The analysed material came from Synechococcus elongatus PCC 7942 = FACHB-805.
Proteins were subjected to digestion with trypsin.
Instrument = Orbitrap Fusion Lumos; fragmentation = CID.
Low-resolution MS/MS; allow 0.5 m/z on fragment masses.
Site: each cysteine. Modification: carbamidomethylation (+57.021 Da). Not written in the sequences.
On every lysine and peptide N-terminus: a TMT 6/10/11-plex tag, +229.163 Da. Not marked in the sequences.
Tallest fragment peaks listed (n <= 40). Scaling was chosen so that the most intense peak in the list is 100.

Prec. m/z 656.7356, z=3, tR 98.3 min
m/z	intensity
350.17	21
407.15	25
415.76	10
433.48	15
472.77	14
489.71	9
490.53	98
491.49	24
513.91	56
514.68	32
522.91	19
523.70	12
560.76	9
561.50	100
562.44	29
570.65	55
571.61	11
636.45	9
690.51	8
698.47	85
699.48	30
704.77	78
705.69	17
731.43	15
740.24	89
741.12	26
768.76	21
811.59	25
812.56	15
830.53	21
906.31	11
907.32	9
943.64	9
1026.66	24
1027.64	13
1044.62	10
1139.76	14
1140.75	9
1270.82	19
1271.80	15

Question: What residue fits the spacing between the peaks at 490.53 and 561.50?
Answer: The observed gap, 70.97, agrees with the residue mass of alanine (A), 71.04.

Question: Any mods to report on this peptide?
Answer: None.

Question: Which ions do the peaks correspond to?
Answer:
415.76: b6^2
433.48: y2
472.77: b7^2
490.53: y3
491.49: y3 iso1
522.91: b8^2
561.50: y4
562.44: y4 iso1
698.47: y5
699.48: y5 iso1
704.77: b11^2
731.43: b5
740.24: b12^2
768.76: b13^2
811.59: y6
830.53: b6
943.64: b7
1026.66: b8-18
1027.64: b8-18 iso1
1044.62: b8
1139.76: b9-18
1140.75: b9-18 iso1
1270.82: b10
1271.80: b10 iso1

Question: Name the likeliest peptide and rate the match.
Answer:
* SALETVLTILHAGGK, almost certain

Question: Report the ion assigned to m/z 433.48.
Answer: Assignment for m/z 433.48: y2, i.e. the last 2 residues (GK), charge 1+.

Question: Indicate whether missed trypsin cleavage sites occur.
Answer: None present.